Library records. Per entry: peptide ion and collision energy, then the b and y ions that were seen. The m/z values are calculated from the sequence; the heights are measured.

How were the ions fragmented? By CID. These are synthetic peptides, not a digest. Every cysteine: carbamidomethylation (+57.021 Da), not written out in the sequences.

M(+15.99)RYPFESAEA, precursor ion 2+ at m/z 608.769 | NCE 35
564.24 , 100 b9++
564.26 , 100 b4
998.44 , 15 b8
499.72 , 11 b8++
840.37 , 9 b6
467.21 , 5 b3
927.40 , 4 b7
711.33 , 4 b5
377.17 , 3 y4
750.33 , 3 y7
219.10 , 3 y2
506.21 , 3 y5
464.21 , 2 b7++
304.14 , 2 b2
913.39 , 2 y8
420.69 , 1 b6++
290.13 , 1 y3
535.25 , 1 y9++
1127.48 , 1 b9
356.17 , 1 b5++
653.28 , 1 y6
1069.49 , 1 y9

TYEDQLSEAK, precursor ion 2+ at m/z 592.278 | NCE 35
919.44 , 100 y8
790.39 , 30 y7
265.12 , 26 b2
547.31 , 25 y5
434.22 , 22 y4
541.75 , 14 y9++
1037.44 , 13 b9
675.37 , 11 y6
750.33 , 10 b6
837.36 , 8 b7
966.41 , 8 b8
347.19 , 7 y3
394.16 , 7 b3
460.22 , 7 y8++
218.15 , 6 y2
637.25 , 6 b5
509.19 , 5 b4
338.19 , 2 y6++
274.16 , 2 y5++

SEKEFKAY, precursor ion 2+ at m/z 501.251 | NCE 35
393.21 , 100 y6++
474.22 , 40 b4
785.42 , 36 y6
657.32 , 36 y5
410.71 , 35 b7++
749.38 , 32 b6
528.28 , 27 y4
182.08 , 25 y1
253.12 , 25 y2
621.29 , 18 b5
820.42 , 17 b7
217.08 , 13 b2
381.21 , 12 y3
457.73 , 11 y7++
375.20 , 9 b6++
345.18 , 6 b3
329.17 , 1 y5++
914.46 , 1 y7

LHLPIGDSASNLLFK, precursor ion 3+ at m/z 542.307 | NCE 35
721.42 , 100 y6
666.37 , 52 b13++
739.90 , 48 b14++
294.18 , 41 y2
417.23 , 31 b8++
496.26 , 18 b10++
634.39 , 16 y5
792.46 , 16 y7
609.83 , 15 b12++
440.25 , 14 y8++
746.42 , 13 b7
407.27 , 13 y3
574.37 , 13 b5
396.73 , 11 y7++
631.34 , 8 y12++
631.39 , 8 b6
373.71 , 8 b7++
520.35 , 7 y4
361.22 , 7 y6++
833.45 , 7 b8
364.23 , 6 b3
251.15 , 5 b2
497.76 , 5 y9++
553.29 , 4 b11++
879.49 , 4 y8
687.89 , 3 y13++
526.27 , 3 y10++
904.49 , 2 b9
461.29 , 2 b4
452.75 , 2 b9++
317.70 , 1 y5++
316.20 , 1 b6++
231.15 , 1 b4++
756.41 , 1 y14++
1051.54 , 1 y10
287.69 , 1 b5++
994.52 , 1 y9
991.52 , 1 b10
1218.65 , 1 b12
1105.56 , 1 b11
204.14 , 1 y3++